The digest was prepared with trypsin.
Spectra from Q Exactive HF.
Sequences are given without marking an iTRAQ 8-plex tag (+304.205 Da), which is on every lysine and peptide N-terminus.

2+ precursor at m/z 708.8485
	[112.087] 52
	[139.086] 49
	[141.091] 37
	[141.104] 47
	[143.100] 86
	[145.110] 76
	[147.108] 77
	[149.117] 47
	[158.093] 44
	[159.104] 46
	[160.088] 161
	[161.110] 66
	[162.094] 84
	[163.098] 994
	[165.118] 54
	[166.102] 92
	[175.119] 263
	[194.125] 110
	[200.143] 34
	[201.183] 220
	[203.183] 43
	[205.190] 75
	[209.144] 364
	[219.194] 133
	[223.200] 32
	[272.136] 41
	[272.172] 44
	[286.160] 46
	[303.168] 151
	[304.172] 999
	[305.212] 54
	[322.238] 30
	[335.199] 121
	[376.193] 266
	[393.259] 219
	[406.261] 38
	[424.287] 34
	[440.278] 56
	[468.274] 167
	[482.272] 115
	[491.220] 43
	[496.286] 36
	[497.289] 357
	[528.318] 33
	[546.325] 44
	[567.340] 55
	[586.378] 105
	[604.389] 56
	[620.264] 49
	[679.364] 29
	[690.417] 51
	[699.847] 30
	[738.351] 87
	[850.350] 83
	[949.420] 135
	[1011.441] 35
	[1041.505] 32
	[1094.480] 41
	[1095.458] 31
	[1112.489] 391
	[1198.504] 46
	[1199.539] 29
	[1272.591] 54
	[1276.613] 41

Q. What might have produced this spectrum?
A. YVTEEDSNR - 0.99

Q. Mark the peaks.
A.
112.087	imm. R-NH3
158.093	y1-NH3
175.119	y1
272.136	y2-NH3
305.212	tag ion
376.193	y3
440.278	a1
468.274	b1
491.220	y4
567.340	b2
620.264	y5
699.847	p-H2O²⁺
850.350	y7
949.420	y8
1041.505	b6

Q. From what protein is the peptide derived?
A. Heat shock protein 4 like (A0A3Q1F2A3), residues 636 to 644; it is shared, with other genes numbering 1.

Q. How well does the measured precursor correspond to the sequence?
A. Compared with the calculated m/z (708.8490), the error amounts to -0.8 ppm.

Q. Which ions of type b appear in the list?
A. b1, b2 and b6.

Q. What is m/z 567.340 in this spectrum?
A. The ion at m/z 567.340 is b2, corresponding to the first 2 residues (YV), charge 1+.